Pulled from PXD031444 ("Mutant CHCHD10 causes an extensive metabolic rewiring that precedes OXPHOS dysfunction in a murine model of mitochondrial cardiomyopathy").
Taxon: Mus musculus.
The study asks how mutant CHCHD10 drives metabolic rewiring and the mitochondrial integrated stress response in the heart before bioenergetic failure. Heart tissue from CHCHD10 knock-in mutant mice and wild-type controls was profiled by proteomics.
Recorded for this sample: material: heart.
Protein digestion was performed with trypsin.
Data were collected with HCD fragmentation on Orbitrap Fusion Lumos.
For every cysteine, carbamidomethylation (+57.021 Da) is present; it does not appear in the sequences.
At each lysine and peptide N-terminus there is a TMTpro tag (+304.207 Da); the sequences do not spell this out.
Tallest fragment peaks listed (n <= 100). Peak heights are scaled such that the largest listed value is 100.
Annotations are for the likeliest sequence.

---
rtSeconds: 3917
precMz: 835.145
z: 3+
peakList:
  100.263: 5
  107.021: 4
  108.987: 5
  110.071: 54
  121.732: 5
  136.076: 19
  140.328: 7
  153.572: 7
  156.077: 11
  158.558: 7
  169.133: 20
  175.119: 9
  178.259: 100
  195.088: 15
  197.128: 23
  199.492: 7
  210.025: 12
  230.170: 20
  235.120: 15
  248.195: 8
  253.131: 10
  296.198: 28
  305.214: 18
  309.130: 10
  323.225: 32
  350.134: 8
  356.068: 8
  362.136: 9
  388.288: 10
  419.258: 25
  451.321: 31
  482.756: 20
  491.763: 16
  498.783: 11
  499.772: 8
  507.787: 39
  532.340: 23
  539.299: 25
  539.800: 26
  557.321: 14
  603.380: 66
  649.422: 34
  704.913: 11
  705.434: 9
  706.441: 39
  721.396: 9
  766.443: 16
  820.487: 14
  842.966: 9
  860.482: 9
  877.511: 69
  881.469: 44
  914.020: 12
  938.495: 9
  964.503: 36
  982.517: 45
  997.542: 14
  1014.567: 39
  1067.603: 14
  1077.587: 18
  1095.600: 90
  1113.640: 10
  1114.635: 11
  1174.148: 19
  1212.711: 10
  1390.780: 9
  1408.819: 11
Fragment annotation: 110.071: immonium H, 136.076: immonium Y, 169.133: PV-CO internal, 195.088: HG internal, 197.128: PV internal, 296.198: PVV internal, 305.214: cleaved tag, 309.130: HGN internal, 350.134: AYD internal, 419.258: b1, 451.321: y1, 498.783: y7-H2O²⁺, 507.787: y7²⁺, 532.340: b2, 557.321: y8²⁺, 603.380: b3, 649.422: y3, 704.913: y11²⁺, 706.441: y4, 766.443: b4, 820.487: y5, 860.482: y6-NH3, 877.511: y6, 881.469: b5, 964.503: b6-H2O, 982.517: b6, 997.542: y7-NH3, 1014.567: y7, 1067.603: a7, 1077.587: b7-H2O, 1095.600: b7, 1113.640: y8, 1114.635: y8 13C, 1212.711: y9, 1390.780: b10, 1408.819: y11
Assignment: NLAYDTLPVVVHGNGPTK [very high]
Molecular formula: C101[13C]14H185N25[15N]4O32
Calculated mass: 2502.4092 Da
Explained intensity: 68%
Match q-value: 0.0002
Precursor neutral mass: 2502.413 Da